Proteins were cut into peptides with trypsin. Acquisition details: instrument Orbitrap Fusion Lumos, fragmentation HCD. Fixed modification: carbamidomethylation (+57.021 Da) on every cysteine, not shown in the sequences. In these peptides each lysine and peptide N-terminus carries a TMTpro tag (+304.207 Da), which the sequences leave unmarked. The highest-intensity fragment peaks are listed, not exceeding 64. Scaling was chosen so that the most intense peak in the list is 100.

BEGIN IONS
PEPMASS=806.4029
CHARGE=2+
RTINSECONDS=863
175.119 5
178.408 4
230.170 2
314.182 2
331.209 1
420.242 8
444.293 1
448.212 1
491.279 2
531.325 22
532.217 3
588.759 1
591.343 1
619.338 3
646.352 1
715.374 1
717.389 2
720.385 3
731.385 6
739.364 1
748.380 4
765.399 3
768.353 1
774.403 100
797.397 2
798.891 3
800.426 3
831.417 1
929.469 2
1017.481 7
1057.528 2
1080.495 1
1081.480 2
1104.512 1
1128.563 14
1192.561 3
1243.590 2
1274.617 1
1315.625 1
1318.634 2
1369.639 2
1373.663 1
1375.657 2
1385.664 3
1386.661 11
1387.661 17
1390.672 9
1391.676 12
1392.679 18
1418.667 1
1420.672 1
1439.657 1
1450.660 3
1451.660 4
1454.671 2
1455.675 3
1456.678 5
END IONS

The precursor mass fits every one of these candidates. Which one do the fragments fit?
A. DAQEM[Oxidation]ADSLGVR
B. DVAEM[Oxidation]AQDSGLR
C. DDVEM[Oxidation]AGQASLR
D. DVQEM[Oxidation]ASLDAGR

A, peptide DAQEM[Oxidation]ADSLGVR. Compare the matched b and y ions: 12 for A, 3 for B, 3 for C and 3 for D.

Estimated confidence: 0.99
Peak annotations:
y1 175.119
y3-NH3 314.182
y3 331.209
b1 420.242
y4 444.293
b2 491.279
y5 531.325
a3 591.343
b3 619.338
y6 646.352
y7 717.389
a4 720.385
b4 748.380
precursor-CH4SO^2 774.403
precursor-H2O^2 797.397
y8-CH4SO 800.426
b5-CH4SO 831.417
y9-CH4SO 929.469
b7-CH4SO 1017.481
y10-CH4SO 1057.528
b7 1081.480
b8-CH4SO 1104.512
y11-CH4SO 1128.563
y11 1192.561
b10-CH4SO 1274.617
b11-NH3 1420.672